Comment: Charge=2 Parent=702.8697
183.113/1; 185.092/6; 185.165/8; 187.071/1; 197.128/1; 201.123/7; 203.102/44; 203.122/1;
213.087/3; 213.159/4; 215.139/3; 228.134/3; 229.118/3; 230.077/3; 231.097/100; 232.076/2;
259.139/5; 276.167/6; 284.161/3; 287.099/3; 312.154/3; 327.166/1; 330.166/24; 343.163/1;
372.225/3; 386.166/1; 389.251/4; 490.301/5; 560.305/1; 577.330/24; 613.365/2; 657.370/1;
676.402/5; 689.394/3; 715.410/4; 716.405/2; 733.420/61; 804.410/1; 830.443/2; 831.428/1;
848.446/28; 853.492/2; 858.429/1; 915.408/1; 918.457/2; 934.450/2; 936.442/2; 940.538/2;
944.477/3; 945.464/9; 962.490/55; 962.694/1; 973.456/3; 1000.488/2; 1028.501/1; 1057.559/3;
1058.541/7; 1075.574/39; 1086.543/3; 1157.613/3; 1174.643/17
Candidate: TEVLNDGVSTLTR
Reliability: very strong, 99%
PTMs: none
Elemental formula: C58H101N17O23
Theoretical neutral mass: 1403.7256 Da
Explained intensity: 91%
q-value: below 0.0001
Protein: Uncharacterized protein (LMXM_29_0240, E9B0E8)
Residues: 314-326
Species: Leishmania mexicana
Observed mass: 1403.725 Da
Labelled peaks:
| m/z | ion |
|---|---|
| 185.165 | int. VL-CO |
| 197.128 | int. TL-H2O |
| 201.123 | int. EV-CO |
| 203.102 | a2 |
| 213.087 | b2-H2O |
| 213.159 | int. VL |
| 215.139 | int. TL |
| 228.134 | int. LN |
| 229.118 | int. EV |
| 230.077 | int. ND |
| 231.097 | b2 |
| 259.139 | y2-NH3 |
| 276.167 | y2 |
| 287.099 | int. NDG |
| 312.154 | b3-H2O |
| 330.166 | b3 |
| 343.163 | int. LND |
| 372.225 | y3-NH3 |
| 386.166 | int. NDGV |
| 389.251 | y3 |
| 490.301 | y4 |
| 560.305 | y5-NH3 |
| 577.330 | y5 |
| 676.402 | y6 |
| 715.410 | y7-H2O |
| 733.420 | y7 |
| 830.443 | y8-H2O |
| 831.428 | y8-NH3 |
| 848.446 | y8 |
| 944.477 | y9-H2O |
| 945.464 | y9-NH3 |
| 962.490 | y9 |
| 1057.559 | y10-H2O |
| 1058.541 | y10-NH3 |
| 1075.574 | y10 |
| 1157.613 | y11-NH3 |
| 1174.643 | y11 |

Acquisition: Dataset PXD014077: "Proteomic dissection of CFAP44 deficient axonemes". The material is from Leishmania mexicana MHOM/GT/2001/U1103. Sample details: strain: MHOM/GT/2001/U1103 Cas9 T7; material: flagellar skeletons (axonemes) of promastigotes; genotype: parental (Cas9 T7); extract: detergent- and salt-insoluble flagellar skeleton fraction. The digest was prepared with trypsin. These are HCD spectra acquired on Q Exactive.